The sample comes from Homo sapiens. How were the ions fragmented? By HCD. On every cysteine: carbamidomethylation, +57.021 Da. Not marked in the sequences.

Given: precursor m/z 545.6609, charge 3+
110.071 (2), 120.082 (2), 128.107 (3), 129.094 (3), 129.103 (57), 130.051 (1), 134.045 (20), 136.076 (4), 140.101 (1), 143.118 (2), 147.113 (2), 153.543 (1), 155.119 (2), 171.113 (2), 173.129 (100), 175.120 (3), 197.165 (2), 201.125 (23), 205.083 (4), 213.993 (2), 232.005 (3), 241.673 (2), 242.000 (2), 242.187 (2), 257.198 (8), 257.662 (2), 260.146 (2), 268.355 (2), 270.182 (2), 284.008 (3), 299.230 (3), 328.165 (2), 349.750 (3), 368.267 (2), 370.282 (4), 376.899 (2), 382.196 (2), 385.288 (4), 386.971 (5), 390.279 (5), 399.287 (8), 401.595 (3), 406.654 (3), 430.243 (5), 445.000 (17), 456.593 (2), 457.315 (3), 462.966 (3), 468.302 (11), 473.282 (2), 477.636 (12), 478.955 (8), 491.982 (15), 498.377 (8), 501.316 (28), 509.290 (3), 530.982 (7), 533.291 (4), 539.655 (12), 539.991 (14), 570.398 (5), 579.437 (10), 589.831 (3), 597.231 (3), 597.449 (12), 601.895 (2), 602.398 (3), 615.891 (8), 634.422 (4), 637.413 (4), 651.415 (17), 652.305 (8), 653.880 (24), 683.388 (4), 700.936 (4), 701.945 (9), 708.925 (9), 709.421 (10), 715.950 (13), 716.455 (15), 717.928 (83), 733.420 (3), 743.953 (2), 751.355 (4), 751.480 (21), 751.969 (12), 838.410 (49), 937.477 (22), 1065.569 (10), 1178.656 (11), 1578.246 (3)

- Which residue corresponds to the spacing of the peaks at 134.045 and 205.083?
  A gap of 71.038 fits alanine (A), residue mass 71.037.

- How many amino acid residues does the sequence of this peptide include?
  Number of residues: 14.

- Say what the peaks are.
  y1 +D = 134.05; y2 +A = 205.08; y5 +RQY = 652.31; y7 +SV = 838.41; y8 +V = 937.48; y9 +K = 1065.57; y9++ = 533.29; y10 +I = 1178.66; y10++ = 589.83; y11++ +K = 653.88; y12++ +K = 717.93; y12+++ = 478.96; b2 +TV = 201.13; b4 +KK = 457.32; b5 +I = 570.40; b6++ +K = 349.75; b7++ +V = 399.29; b11++ = 634.42; b12++ +Y = 715.95; y12-H2O++ = 708.93; y12-NH3++ = 709.42; b7-H2O++ = 390.28; a2 = 173.13; precursor-H2O+++ = 539.66; precursor-NH3+++ = 539.99; internal-KI = 242.19; internal-KK = 257.20; internal-KKI = 370.28; internal-KKIK = 498.38; Y immonium = 136.08; b12++ 13C = 716.46

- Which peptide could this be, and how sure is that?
  TVKKIKVSVRQYAD
Confidence: 99%
Next best: none close